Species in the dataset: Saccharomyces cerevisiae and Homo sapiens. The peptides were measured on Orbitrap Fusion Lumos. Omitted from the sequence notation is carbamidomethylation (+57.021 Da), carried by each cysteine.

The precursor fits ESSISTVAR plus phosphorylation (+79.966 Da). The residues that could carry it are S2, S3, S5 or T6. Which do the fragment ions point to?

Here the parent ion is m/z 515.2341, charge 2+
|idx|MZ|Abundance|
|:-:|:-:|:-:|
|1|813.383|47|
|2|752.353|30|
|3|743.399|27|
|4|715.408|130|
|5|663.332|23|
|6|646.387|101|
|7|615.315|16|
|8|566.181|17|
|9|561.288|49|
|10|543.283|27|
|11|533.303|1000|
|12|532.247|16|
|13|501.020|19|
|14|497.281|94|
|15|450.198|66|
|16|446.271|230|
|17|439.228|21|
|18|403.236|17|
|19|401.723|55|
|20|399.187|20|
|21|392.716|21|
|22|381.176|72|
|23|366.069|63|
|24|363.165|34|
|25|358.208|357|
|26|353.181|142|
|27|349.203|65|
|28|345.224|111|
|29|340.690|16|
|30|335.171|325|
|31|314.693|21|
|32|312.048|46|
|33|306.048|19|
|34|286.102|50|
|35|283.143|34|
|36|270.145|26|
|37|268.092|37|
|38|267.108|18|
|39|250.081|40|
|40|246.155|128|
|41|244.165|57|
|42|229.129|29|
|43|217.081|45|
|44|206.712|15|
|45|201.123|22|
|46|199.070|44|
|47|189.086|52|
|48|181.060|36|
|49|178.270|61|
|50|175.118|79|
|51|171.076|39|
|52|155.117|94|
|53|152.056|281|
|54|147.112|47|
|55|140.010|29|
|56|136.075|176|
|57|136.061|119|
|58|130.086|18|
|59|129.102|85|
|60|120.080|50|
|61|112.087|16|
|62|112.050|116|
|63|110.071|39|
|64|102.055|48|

It sits on S3: ESS[Phospho]ISTVAR. Fits S3, not S2: b2 at 217.081 and y7 at 813.383. The evidence from y5 at 533.303 and y6 at 646.387 fits S3 and not S5. ion(s): y4 at 446.271, y5 at 533.303 and y6 at 646.387 | fits: S3 | does not fit: T6.

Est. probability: 99%
Labelled peaks: 175.118 y1 +R, 246.155 y2 +A, 345.224 y3 +V, 446.271 y4 +T, 533.303 y5 +S, 646.387 y6 +I, 813.383 y7 +S[Phospho], 217.081 b2 +ES, 229.129 y2-NH3, 314.693 y6-H2O 2+, 715.408 y7-H3PO4, 358.208 y7-H3PO4 2+, 401.723 y8-H3PO4 2+, 199.070 b2-H2O, 286.102 b3-H3PO4, 366.069 b3-H2O, 399.187 b4-H3PO4, 566.181 b5-H2O, 102.055 a1, 189.086 a2, 201.123 int. IS, 112.087 immonium R-NH3